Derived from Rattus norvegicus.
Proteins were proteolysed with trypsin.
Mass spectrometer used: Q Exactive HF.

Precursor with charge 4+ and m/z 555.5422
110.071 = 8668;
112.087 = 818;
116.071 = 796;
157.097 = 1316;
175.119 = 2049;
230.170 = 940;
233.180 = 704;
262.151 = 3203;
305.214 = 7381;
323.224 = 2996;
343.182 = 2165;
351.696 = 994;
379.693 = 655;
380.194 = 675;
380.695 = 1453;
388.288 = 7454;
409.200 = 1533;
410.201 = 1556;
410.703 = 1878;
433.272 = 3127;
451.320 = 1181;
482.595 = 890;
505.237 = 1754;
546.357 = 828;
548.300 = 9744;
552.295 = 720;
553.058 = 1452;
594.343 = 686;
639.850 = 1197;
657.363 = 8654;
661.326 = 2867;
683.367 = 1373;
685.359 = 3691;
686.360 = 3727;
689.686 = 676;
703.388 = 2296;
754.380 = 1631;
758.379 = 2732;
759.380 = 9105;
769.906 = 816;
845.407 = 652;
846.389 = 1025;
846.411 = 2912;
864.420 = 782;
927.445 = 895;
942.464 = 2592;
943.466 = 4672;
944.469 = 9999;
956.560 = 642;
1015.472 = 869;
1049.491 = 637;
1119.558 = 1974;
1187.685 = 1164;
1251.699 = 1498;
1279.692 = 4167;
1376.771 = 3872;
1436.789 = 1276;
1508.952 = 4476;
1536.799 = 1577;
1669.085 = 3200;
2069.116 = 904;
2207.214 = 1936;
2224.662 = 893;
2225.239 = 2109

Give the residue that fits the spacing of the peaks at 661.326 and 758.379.
The interval measures 97.053 and matches proline (P), residue mass 97.053.

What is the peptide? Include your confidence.
[TMTpro]-QDHC[Carbamidomethyl]K[TMTpro]PSPGVNESR, probability 99%

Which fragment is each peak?
y1+ at 175.12 | y2+ at 262.15 | y4+ at 505.24 | y6+ at 661.33 | y7+ at 758.38 | y7++ at 379.69 | y8+ at 845.41 | y9+ at 942.46 | b1+ at 433.27 | b2+ at 548.30 | b3+ at 685.36 | b3++ at 343.18 | a3+ at 657.36 | imm H at 110.07 | imm R-NH3 at 112.09 | intact tag at 305.21

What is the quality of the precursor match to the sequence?
Calc. m/z 555.5425, error -0.6 ppm.

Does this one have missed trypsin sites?
No.

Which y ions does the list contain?
y1, y2, y4, y6, y7, y8 and y9.